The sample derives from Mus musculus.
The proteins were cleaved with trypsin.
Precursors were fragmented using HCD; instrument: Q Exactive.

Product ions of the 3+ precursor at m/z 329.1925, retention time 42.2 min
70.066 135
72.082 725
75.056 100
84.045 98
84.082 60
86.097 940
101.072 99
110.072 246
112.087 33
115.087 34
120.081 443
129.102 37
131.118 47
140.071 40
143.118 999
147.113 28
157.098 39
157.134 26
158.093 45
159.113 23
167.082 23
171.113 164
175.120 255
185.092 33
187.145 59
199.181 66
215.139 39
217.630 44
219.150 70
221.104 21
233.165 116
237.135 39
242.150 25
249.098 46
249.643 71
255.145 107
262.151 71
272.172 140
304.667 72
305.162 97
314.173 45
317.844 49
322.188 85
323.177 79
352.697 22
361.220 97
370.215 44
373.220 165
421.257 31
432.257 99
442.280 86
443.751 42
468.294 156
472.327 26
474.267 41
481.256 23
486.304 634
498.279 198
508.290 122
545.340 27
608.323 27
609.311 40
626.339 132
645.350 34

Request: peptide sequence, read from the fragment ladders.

For the precursor at m/z 329.1925 in charge state 3+, the neutral mass is 984.556 Da.

Reading the y ions from the C-terminus, with water plus a proton (19.018) as the start:
y1 175.120: +156.102 = R
y2 262.151: +87.031 = S
y3 361.220: +99.069 = V
y4 498.279: +137.059 = H
y5 626.339: +128.060 = Q
From the last y ion up to MH+: 359.22 = residues left unassigned

From these steps alone: {359.22}QHVSR.

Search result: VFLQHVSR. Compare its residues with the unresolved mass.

VFL weighs 359.221, for the gap of 359.22.
The peptide's calculated mass is 984.550 Da.

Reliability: confident, 99%
Annotation: 175.120 = y1 +R, 262.151 = y2 +S, 361.220 = y3 +V, 498.279 = y4 +H, 249.643 = y4²⁺, 626.339 = y5 +Q, 370.215 = y6²⁺ +L, 443.751 = y7²⁺ +F, 158.093 = y1-NH3, 481.256 = y4-NH3, 609.311 = y5-NH3, 305.162 = y5-NH3²⁺, 608.323 = b5-NH3, 304.667 = b5-NH3²⁺, 219.150 = a2, 237.135 = int. HV, 242.150 = int. LQ, 72.082 = imm V, 84.045 = imm Q-NH3, 86.097 = imm L/I, 101.072 = imm Q, 110.072 = imm H, 112.087 = imm R-NH3, 120.081 = imm F